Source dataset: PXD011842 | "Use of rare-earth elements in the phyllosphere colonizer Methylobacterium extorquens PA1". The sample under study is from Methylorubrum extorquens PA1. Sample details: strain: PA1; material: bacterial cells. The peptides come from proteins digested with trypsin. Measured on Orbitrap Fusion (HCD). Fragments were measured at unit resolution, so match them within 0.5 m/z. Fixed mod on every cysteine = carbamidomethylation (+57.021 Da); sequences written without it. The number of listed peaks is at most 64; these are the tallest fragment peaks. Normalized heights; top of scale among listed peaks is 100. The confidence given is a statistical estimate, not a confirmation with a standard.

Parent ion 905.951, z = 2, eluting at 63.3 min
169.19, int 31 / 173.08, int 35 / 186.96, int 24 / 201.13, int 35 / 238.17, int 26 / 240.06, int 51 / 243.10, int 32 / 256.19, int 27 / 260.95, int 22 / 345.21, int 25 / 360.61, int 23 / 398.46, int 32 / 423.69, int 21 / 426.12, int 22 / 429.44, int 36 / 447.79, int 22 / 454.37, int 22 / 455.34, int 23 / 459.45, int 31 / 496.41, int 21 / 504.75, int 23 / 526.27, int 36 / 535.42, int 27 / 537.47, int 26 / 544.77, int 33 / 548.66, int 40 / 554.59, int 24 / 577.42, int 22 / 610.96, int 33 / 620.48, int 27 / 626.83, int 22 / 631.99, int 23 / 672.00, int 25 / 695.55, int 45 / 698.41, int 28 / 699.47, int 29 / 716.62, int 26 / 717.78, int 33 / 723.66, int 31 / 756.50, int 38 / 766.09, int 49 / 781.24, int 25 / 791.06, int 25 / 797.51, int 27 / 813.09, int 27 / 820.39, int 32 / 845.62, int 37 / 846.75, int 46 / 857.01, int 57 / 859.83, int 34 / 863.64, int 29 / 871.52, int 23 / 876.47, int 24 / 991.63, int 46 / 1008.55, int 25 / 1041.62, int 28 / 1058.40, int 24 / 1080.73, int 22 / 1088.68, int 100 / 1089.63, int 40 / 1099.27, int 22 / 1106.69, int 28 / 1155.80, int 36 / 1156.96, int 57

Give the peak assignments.
| m/z | ion |
|---|---|
| 1088.68 | y9 |
| 991.63 | y8 |
| 1089.63 | y9 13C |
| 756.50 | y12++ |
| 429.44 | b4 |
| 544.77 | y9++ |
| 820.39 | b7 |
| 169.19 | b2-H2O |
| 723.66 | b6 |
| 813.09 | y13++ |
| 876.47 | y7-H2O |
| 447.79 | y7++ |
| 496.41 | y8++ |

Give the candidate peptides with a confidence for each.
VSIEFFPPKTEEMEK
Match confidence: near certain

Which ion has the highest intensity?
m/z 1088.68: y9, the last 9 residues (PPKTEEMEK), charge 1+.

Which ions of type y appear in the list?
y7, y8, y9, y12 and y13.

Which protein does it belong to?
Methylenetetrahydrofolate reductase (Mchl_1881, B7KV73), residues 19 to 33.

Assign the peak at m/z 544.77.
The ion at m/z 544.77 is y9++, corresponding to the last 9 residues (PPKTEEMEK), charge 2+.